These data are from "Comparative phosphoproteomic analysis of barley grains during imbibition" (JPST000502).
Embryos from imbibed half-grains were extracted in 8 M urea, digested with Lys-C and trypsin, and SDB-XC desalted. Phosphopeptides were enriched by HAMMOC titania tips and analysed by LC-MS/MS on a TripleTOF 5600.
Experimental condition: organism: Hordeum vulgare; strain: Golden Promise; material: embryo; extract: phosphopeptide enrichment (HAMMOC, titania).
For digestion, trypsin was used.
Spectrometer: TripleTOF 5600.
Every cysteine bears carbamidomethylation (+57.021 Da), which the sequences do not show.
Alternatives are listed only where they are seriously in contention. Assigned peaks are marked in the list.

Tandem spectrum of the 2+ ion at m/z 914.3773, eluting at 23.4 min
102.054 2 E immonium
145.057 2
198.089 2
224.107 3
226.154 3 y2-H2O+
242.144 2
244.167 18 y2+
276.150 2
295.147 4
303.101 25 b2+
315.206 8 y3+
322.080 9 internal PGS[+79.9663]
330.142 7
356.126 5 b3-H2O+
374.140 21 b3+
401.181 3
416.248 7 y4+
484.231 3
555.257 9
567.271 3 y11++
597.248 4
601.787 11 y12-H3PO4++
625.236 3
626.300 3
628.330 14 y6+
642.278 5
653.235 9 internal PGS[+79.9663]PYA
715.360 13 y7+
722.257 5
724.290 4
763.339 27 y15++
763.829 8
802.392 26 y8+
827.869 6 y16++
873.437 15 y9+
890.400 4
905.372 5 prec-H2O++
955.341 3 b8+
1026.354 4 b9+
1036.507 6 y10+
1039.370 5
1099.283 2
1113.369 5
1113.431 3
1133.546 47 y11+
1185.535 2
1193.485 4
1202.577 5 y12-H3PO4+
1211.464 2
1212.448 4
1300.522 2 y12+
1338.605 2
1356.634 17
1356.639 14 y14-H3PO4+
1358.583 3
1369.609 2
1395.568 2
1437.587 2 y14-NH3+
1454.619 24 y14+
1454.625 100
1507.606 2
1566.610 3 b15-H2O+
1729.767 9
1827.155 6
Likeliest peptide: [+42.0106]-MEAPGS[+79.9663]PYASSPDTAPK (prob. 0.99)
Elemental formula: C75H115N18O31PS | Calculated mass: 1826.7434 Da | Mass error: -1.8 ppm | Intensity explained: 58% | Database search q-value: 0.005 | Stretches of unproven order: P4-G5, P12-D13, P16-K17